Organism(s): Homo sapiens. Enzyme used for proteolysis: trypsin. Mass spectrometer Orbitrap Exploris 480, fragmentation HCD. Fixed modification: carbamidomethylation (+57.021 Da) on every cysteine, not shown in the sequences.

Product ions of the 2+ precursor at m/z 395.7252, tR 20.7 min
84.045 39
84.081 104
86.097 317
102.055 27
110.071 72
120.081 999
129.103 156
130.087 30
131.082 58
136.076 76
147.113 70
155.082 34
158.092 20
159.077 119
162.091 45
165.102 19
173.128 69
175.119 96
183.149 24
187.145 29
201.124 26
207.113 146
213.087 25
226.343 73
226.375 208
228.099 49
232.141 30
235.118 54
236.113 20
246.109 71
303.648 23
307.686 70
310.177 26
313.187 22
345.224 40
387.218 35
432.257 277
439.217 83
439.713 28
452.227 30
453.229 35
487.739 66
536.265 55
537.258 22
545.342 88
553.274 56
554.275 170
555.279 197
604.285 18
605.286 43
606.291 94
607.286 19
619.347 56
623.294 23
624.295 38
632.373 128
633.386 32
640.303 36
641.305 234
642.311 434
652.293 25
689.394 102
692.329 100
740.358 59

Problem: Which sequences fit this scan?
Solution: TGSISLGR
Confidence: very high

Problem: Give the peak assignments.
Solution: 86.097 = imm L/I; 432.257 = y4; 632.373 = y6; 159.077 = b2; 689.394 = y7; 175.119 = y1; 545.342 = y5; 246.109 = b3; 307.686 = y6-H2O^2; 131.082 = a2; 228.099 = b3-H2O; 345.224 = y3; 232.141 = y2; 158.092 = y1-NH3